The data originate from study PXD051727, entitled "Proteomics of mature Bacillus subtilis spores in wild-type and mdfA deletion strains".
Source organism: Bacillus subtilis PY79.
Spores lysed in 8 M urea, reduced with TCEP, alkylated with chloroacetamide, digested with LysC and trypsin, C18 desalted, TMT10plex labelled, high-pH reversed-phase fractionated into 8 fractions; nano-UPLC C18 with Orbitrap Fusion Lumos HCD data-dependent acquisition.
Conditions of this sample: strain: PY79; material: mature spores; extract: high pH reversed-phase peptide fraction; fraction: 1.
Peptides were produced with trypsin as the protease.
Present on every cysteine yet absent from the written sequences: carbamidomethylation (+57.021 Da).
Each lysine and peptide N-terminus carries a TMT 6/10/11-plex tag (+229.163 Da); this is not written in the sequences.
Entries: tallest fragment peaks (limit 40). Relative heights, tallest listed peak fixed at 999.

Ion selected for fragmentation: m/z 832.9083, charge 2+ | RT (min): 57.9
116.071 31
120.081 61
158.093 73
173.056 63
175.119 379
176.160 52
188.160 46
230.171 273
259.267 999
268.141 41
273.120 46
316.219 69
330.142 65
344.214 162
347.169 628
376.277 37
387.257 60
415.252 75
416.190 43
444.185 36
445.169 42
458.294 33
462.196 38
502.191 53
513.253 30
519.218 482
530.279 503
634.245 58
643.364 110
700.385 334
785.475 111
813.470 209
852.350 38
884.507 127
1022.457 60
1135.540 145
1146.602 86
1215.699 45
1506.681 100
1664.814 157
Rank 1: NADLGLAFDGDGDR
Estimated confidence: 60%
Next best: NADIGLAFDGDGDR, probability 35%
These differ only by I and L, which have the same mass.
Matched peaks for the first candidate:
y1 175.119
y3 347.169
y4 462.196
y5 519.218
y6 634.245
y8 852.350
y10 1022.457
y11 1135.540
b1 344.214
b2 415.252
b3 530.279
b4 643.364
b5 700.385
b6 813.470
b7 884.507
b9 1146.602
y1-NH3 158.093
y2-NH3 273.120
y3-NH3 330.142
y4-H2O 444.185
y4-NH3 445.169
y5-NH3 502.191
b3-NH3 513.253
a1 316.219
a2 387.257
a6 785.475
precursor 1664.814
DG internal 173.056
imm F 120.081
cleaved tag 230.171